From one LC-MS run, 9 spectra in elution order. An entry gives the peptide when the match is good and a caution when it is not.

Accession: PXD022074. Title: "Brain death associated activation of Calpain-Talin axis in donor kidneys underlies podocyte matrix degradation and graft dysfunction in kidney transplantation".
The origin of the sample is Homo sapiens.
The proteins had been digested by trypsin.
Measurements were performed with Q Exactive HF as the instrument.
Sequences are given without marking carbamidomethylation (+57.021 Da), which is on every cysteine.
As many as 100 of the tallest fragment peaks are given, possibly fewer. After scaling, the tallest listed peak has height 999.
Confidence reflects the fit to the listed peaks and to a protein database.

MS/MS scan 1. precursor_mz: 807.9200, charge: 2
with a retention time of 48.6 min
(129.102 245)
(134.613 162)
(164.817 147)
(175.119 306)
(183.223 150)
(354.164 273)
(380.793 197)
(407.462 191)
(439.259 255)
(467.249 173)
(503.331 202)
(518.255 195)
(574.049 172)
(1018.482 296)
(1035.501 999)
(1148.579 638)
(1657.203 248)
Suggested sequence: [Gln->pyro-Glu]-QELILSNSEDKSIR
Probability correct: 0.90
Alternatives: n/a
Annotated peaks:
* 175.119 = y1
* 503.331 = y4
* 1035.501 = y9
* 518.255 = y9++
* 1148.579 = y10
* 354.164 = b3
* 467.249 = b4
* 1018.482 = y9-NH3

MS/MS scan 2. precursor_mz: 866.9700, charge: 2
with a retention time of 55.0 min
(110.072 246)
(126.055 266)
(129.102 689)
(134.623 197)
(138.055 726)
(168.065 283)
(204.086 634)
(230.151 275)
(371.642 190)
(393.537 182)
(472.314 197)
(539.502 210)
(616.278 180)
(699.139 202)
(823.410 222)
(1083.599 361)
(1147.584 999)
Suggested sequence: TKLGWPAGVTLDM[Oxidation]ISK
Probability correct: 0.60
Alternatives: n/a
Annotated peaks:
* 823.410 = y7
* 1147.584 = y11
* 230.151 = b2
* 129.102 = y1-H2O
* 1083.599 = y11-CH4SO

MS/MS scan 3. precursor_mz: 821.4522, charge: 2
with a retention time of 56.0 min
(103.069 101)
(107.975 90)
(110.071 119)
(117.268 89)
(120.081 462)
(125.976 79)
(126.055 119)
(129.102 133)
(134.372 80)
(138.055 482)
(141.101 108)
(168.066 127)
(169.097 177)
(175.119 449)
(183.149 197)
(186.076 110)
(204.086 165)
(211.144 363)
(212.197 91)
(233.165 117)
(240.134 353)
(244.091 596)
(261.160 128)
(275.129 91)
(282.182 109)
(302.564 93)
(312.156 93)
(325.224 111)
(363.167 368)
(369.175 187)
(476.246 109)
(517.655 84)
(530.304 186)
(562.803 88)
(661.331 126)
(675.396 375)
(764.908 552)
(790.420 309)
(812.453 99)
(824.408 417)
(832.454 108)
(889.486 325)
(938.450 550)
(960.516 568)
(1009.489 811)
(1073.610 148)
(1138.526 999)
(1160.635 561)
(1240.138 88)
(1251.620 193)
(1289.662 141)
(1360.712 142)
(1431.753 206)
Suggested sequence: LPAAESLAVDWVSRK
Probability correct: 0.99
Alternatives: n/a
Annotated peaks:
* 675.396 = y5
* 790.420 = y6
* 889.486 = y7
* 960.516 = y8
* 1073.610 = y9
* 1160.635 = y10
* 1289.662 = y11
* 1360.712 = y12
* 1431.753 = y13
* 764.908 = y14++
* 211.144 = b2
* 282.182 = b3
* 129.102 = y1-H2O
* 183.149 = a2
* 812.453 = prec-H2O++
* 240.134 = internal PAA
* 369.175 = internal PAAE
Likely also present: AGDFLEANYMNLQR (2+, m/z 821.39): y1 175.119, b3 244.091, y4 530.304, y6 824.408, y7 938.450, y8 1009.489, y9 1138.526, y10 1251.620

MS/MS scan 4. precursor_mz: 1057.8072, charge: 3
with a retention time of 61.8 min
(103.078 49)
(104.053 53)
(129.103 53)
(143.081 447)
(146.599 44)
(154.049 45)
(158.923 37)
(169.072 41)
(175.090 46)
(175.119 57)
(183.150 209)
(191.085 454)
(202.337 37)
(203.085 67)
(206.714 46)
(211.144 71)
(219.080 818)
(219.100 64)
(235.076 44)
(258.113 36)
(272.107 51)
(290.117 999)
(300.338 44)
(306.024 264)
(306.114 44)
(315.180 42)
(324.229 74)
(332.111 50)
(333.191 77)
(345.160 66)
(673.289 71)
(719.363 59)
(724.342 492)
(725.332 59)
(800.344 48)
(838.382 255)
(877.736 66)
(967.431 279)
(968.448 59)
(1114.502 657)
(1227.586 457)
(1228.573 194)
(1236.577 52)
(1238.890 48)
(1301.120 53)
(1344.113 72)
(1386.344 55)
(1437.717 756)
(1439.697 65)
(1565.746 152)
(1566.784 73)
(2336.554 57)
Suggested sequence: SMAMSEDFVM[Oxidation]EM[Oxidation]GKQPIIFENPMYSAR
Probability correct: 0.55
Alternatives: SMAM[Oxidation]SEDFVM[Oxidation]EMGKQPIIFENPMYSAR (prob. 0.20); SMAM[Oxidation]SEDFVMEM[Oxidation]GKQPIIFENPMYSAR (prob. 0.15)
Annotated peaks (first sequence):
* 175.119 = y1
* 333.191 = y3
* 724.342 = y6
* 838.382 = y7
* 967.431 = y8
* 1114.502 = y9
* 1227.586 = y10
* 1437.717 = y12
* 719.363 = y12++
* 219.080 = b2
* 290.117 = b3
* 315.180 = y3-H2O
* 272.107 = b3-H2O
* 191.085 = a2
* 175.090 = internal MA-CO
* 183.150 = internal PI-CO
* 203.085 = internal MA
* 211.144 = internal PI
* 324.229 = internal PII
* 332.111 = internal SED
* 104.053 = imm(M)

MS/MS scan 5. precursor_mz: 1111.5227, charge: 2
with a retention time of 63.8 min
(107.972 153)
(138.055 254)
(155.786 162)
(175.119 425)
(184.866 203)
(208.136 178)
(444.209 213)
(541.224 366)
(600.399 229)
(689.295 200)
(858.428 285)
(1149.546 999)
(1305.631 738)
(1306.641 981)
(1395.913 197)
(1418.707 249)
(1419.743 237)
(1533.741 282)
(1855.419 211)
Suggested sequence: SGADLNMDIGVSGFGPETAIDR
Probability correct: 0.90
Alternatives: n/a
Annotated peaks:
* 175.119 = y1
* 858.428 = y8
* 1149.546 = y11
* 1305.631 = y13
* 1418.707 = y14
* 1533.741 = y15
* 444.209 = b5
* 689.295 = b7
* 541.224 = b6-NH3
* 1306.641 = y13 M+1

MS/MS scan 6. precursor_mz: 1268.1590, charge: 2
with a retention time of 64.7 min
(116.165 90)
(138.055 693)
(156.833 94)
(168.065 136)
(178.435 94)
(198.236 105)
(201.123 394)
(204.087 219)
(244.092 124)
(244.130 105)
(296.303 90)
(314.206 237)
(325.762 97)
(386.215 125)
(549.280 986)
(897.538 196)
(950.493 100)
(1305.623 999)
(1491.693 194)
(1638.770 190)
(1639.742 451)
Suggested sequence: TVIVQDKIFWPCGLTIDYPNR
Probability correct: 0.90
Alternatives: n/a
Annotated peaks:
* 386.215 = y3
* 549.280 = y4
* 1305.623 = y11
* 1491.693 = y12
* 1638.770 = y13
* 201.123 = b2
* 314.206 = b3
* 897.538 = b8
* 244.092 = internal QD
* 244.130 = internal DK

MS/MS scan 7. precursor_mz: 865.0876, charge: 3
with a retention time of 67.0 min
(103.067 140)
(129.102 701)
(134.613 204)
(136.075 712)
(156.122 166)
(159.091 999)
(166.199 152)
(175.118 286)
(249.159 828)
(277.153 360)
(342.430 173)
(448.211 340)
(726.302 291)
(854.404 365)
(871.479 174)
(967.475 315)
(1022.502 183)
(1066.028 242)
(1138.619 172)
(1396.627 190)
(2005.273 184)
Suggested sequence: IYWSDFKEDVIETIKYDGTDR
Probability correct: 0.90
Alternatives: n/a
Annotated peaks:
* 175.118 = y1
* 448.211 = y4
* 726.302 = y6
* 854.404 = y7
* 967.475 = y8
* 1022.502 = y17++
* 1066.028 = y18++
* 277.153 = b2
* 249.159 = a2
* 136.075 = imm(Y)
* 159.091 = imm(W)

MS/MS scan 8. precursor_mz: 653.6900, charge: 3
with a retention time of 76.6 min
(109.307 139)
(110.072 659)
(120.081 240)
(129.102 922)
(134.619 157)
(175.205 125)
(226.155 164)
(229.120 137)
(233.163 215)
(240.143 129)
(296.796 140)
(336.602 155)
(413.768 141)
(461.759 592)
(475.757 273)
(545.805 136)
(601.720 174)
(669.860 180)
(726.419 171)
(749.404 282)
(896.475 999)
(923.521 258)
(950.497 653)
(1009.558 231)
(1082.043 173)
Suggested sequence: IDLLRDSHIFQLFWR
Probability correct: 0.90
Alternatives: n/a
Annotated peaks:
* 749.404 = y5
* 896.475 = y6
* 1009.558 = y7
* 229.120 = b2
* 726.419 = b6
* 950.497 = b8
* 475.757 = b8++
* 669.860 = b11++
* 110.072 = imm(H)
* 120.081 = imm(F)

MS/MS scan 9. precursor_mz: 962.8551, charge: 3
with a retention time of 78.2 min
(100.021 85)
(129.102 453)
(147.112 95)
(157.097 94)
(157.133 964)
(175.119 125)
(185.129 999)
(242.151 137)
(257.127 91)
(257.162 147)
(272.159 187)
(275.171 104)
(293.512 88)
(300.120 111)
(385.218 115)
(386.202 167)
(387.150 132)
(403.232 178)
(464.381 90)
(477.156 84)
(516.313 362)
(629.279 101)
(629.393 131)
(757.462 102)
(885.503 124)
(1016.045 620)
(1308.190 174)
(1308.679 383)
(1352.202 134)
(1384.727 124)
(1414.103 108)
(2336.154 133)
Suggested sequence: ALSPSDSLEIFTKLEEIQQQILQQK
Probability correct: 0.90
Alternatives: n/a
Annotated peaks:
* 147.112 = y1
* 275.171 = y2
* 403.232 = y3
* 516.313 = y4
* 629.393 = y5
* 757.462 = y6
* 885.503 = y7
* 1384.727 = y11
* 1308.190 = y22++
* 185.129 = b2
* 272.159 = b3
* 129.102 = y1-H2O
* 257.162 = y2-H2O
* 385.218 = y3-H2O
* 386.202 = y3-NH3
* 157.133 = a2
* 242.151 = internal IQ
* 300.120 = internal PSD
* 387.150 = internal SPSD
* 629.279 = internal PSDSLE